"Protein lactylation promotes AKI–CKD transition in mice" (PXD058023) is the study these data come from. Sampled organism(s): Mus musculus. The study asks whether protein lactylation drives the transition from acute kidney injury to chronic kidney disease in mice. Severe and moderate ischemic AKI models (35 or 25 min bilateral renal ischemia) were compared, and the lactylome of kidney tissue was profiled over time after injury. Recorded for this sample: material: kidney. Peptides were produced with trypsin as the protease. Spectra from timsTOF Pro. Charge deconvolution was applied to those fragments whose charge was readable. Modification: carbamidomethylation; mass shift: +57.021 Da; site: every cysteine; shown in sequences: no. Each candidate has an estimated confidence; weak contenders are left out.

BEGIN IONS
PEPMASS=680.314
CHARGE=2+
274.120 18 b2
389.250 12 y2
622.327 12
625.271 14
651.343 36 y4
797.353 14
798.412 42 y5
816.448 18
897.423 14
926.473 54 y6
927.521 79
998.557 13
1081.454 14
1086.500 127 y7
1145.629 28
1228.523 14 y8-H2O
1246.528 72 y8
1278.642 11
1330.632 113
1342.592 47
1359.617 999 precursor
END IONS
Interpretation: ICCQFDFK(+86.04)R
How sure: good
Also possible: none
Modifications: hydroxyisobutyrylation on K8 | Molecular formula: C59H90N16O17S2 | Calculated monoisotopic mass: 1358.6111 Da | Bond coverage: 6 of 8 | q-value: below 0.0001